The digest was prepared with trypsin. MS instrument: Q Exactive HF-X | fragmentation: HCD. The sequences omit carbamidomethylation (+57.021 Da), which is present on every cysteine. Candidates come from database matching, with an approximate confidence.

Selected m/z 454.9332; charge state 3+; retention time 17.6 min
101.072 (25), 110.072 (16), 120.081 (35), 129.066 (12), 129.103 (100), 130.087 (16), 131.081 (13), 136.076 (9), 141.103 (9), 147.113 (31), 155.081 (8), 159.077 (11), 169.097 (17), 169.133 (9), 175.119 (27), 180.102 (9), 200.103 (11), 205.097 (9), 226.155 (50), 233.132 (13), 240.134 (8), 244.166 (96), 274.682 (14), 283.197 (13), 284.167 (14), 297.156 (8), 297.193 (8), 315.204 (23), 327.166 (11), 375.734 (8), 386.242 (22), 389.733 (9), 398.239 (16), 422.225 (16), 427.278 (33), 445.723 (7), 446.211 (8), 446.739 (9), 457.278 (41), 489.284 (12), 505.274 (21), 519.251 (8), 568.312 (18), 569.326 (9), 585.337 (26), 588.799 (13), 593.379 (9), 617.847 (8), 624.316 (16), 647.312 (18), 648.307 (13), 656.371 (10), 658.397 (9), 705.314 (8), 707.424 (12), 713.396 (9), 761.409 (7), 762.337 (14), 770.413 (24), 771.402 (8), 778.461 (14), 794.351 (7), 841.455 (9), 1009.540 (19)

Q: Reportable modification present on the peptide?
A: None.

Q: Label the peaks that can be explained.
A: y1 147.11; y2 244.17; y3 315.20; y4 386.24; y5 457.28; y6 585.34; y7 656.37; y8 713.40; y9 770.41; y10 841.46; y12 1009.54; y12++ 505.27; y13++ 569.33; y14++ 617.85; b2 226.16; b6 593.38; b6++ 297.19; b8 707.42; b9 778.46; b9++ 389.73; b11++ 489.28; y1-H2O 129.10; y1-NH3 130.09; y6-NH3 568.31; int AG 129.07; int PA-CO 141.10; int PA 169.10; int AQ 200.10; int PAA 240.13; int PAAG 297.16; immonium Q 101.07

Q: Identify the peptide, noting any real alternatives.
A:
1. KPKPAAGGAQAAAPK (99%)

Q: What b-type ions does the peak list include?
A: b2, b6, b8, b9 and b11.

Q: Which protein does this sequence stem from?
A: Uncharacterized protein (Esi_0159_0041, D7FLE5), residues 139 to 153.

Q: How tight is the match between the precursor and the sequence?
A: That is an error of -0.1 ppm, since the calculated m/z is 454.9333.

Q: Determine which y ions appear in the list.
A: y1, y2, y3, y4, y5, y6, y7, y8, y9, y10, y12, y13 and y14.